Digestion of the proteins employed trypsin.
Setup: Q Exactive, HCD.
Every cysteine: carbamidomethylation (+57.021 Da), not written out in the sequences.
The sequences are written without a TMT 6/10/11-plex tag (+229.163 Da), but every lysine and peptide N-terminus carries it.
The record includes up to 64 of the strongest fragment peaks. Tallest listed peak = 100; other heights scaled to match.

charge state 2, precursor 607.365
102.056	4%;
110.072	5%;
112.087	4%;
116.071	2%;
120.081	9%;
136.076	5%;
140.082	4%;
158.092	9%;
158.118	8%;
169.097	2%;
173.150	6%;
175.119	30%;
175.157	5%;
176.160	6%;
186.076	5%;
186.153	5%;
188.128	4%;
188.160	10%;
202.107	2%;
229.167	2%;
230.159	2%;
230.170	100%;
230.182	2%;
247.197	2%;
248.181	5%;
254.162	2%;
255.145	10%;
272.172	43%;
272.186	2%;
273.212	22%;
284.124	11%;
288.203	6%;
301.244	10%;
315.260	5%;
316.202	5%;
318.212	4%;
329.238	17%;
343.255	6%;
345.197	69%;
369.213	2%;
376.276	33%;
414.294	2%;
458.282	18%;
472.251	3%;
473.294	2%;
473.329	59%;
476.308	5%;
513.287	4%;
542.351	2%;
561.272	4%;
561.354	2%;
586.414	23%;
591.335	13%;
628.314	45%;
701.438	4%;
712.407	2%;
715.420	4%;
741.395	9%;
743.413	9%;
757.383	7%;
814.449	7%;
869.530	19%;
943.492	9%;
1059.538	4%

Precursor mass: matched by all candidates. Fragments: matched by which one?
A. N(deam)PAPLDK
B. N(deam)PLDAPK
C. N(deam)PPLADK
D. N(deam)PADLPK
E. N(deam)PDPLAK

(D)
Matches (b and y ions) = 5 for A, 5 for B, 3 for C, 9 for D and 3 for E.

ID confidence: very strong
Identified fragments: 230.170 = intact tag; 345.197 = b_1; 473.329 = y_2; 628.314 = b_4; 376.276 = y_1; 586.414 = y_3; 869.530 = y_6; 284.124 = int. PAD; 741.395 = b_5; 701.438 = y_4; 513.287 = b_3